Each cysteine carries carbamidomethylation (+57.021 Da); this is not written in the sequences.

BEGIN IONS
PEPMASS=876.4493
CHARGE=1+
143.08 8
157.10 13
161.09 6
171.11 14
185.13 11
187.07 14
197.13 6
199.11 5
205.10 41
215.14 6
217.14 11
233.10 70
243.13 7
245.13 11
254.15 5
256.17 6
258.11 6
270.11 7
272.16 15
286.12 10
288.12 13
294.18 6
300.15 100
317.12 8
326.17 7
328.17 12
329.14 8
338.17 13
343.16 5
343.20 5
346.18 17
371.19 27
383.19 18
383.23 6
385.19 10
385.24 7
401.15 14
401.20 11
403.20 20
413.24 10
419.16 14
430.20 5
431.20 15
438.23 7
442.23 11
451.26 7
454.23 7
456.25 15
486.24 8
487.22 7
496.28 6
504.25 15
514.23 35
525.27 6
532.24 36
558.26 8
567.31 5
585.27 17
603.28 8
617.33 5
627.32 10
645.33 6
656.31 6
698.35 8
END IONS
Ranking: {"TMIGEIAAA": "60%", "MTIGELAAA": "30%"}
The fragments do not clearly separate these candidates.
Fragment matches for the leading candidate: [(143.08, "y(2)-H2O"), (161.09, "y(2)"), (205.10, "a(2)"), (233.10, "b(2)"), (256.17, "internal-IAA"), (300.15, "internal-IGE"), (346.18, "b(3)"), (371.19, "internal-GEIA"), (385.19, "b(4)-H2O"), (403.20, "b(4)"), (413.24, "internal-IGEI"), (431.20, "internal-MIGE"), (456.25, "y(5)-H2O"), (504.25, "a(5)"), (514.23, "b(5)-H2O"), (532.24, "b(5)"), (617.33, "a(6)"), (627.32, "b(6)-H2O"), (645.33, "b(6)"), (698.35, "b(7)-H2O")]

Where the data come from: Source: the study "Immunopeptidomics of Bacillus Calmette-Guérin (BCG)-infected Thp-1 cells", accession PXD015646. Recorded for this sample: organism: Homo sapiens infected with Mycobacterium bovis BCG; strain: THP-1; material: macrophage-like cells (PMA-differentiated); treatment: infection with BCG-GFP; extract: HLA class I-bound peptides (W6/32 immunoprecipitation); fraction: pooled odd HPLC fractions. Protease: none. The spectra were recorded on Orbitrap Fusion Lumos.